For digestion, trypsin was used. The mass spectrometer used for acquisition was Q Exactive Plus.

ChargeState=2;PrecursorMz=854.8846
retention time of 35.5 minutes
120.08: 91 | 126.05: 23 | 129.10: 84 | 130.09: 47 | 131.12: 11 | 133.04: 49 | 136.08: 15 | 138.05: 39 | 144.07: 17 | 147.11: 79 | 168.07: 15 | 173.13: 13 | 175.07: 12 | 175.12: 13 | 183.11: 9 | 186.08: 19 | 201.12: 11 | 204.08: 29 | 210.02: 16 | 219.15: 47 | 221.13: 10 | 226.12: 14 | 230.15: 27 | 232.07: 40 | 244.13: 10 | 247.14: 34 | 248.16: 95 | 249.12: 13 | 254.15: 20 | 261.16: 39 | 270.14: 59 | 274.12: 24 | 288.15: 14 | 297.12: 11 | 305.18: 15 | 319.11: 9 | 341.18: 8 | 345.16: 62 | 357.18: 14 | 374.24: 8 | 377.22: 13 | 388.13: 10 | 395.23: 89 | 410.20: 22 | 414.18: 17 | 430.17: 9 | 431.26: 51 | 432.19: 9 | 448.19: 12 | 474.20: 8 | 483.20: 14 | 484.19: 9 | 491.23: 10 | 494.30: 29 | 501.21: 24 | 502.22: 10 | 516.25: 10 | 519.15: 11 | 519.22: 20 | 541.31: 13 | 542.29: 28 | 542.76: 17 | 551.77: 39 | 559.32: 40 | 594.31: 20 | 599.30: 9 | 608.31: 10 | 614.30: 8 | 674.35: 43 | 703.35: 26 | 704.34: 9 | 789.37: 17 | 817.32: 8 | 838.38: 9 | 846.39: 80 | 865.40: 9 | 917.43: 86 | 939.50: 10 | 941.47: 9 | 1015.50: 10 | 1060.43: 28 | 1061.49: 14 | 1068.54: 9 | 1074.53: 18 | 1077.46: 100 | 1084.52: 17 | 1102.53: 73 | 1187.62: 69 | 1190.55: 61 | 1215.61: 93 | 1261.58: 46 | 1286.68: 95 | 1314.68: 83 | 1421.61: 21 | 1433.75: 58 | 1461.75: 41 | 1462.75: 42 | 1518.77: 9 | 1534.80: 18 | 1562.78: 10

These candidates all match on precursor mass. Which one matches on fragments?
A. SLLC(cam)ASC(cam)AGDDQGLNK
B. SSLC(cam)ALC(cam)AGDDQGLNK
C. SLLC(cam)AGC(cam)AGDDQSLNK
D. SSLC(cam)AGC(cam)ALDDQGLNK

Answer: B
Matches among the b and y ions: 11 for A, 17 for B, 5 for C and 14 for D.

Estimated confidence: 99%
Fragment ions: y1 = 147.11; y2 = 261.16; y3 = 374.24; y4 = 431.26; y5 = 559.32; y6 = 674.35; y7 = 789.37; y8 = 846.39; y9 = 917.43; y10 = 1077.46; y11 = 1190.55; y12 = 1261.58; y13 = 1421.61; b2 = 175.07; b3 = 288.15; b4 = 448.19; b5 = 519.22; y1-H2O = 129.10; y1-NH3 = 130.09; y2-NH3 = 244.13; y5-NH3 = 542.29; y10-NH3 = 1060.43; b3-H2O = 270.14; b4-H2O = 430.17; b5-H2O = 501.21; b6-H2O = 614.30; a5 = 491.23; int(LC(cam)A) = 345.16; int(SLC(cam)A) = 432.19; Imm-C(cam) = 133.04
Looks chimeric with: VFEGNRPTNSIVFTK (2+, m/z 854.95): b2 = 247.14; y2 = 248.16; y3 = 395.23; y4 = 494.30; b6 = 703.35; b9 = 1015.50; b10 = 1102.53; b11 = 1215.61; b12 = 1314.68; b13 = 1461.75